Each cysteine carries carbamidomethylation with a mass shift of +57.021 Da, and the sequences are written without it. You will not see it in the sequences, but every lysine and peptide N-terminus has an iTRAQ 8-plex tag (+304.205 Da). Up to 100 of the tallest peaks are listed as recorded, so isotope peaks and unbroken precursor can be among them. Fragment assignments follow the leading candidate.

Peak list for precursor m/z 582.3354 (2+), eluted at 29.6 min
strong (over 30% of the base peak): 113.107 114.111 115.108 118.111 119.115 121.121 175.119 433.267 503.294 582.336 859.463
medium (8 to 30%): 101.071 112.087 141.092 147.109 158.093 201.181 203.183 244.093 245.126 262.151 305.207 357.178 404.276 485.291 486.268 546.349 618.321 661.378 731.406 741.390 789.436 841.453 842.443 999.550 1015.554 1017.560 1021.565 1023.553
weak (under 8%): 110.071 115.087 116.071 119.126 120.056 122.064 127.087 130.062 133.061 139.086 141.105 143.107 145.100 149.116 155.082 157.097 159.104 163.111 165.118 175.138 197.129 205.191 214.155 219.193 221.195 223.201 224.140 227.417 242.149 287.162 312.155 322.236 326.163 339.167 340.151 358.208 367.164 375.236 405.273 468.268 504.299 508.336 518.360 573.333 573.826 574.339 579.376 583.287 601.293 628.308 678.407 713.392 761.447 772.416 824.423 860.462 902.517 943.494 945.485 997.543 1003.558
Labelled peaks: 175.119 is y1 | 262.151 is y2 | 375.236 is y3 | 503.294 is y4 | 618.321 is y5 | 731.406 is y6 | 433.267 is b1 | 546.349 is b2 | 661.378 is b3 | 789.436 is b4 | 902.517 is b5 | 158.093 is y1-17 | 245.126 is y2-17 | 358.208 is y3-17 | 485.291 is y4-18 | 486.268 is y4-17 | 601.293 is y5-17 | 713.392 is y6-18 | 772.416 is b4-17 | 405.273 is a1 | 518.360 is a2 | 761.447 is a4 | 573.333 is precursor-18^2+ | 573.826 is precursor-17^2+ | 582.336 is precursor^2+ | 214.155 is internal-QL-28 | 242.149 is internal-QL | 244.093 is internal-DQ | 357.178 is internal-LDQ | 101.071 is Q immonium | 112.087 is R-17 immonium | 113.107 is reporter | 114.111 is reporter | 115.108 is reporter | 118.111 is reporter | 119.115 is reporter | 121.121 is reporter | 504.299 is y4 isotope
Proposed peptides:
1) QLDQLSR (very strong, 99%)
Modified residues: only the fixed ones
Molecular formula: C42[13C]7H86N15[15N]O16
Monoisotopic mass: 1162.6613 Da
Error: -4.3 ppm
Matched intensity: 68%
Bond coverage: 6 of 6
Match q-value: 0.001
Precursor neutral mass: 1162.656 Da

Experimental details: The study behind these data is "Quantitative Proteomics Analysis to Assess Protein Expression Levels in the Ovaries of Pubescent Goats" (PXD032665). This sample is of Capra hircus origin. Conditions of this sample: strain: Anhui white goat; material: ovary; itraq mix: prepubertal and pubertal ovaries. Enzyme: trypsin. These spectra were measured on Q Exactive HF.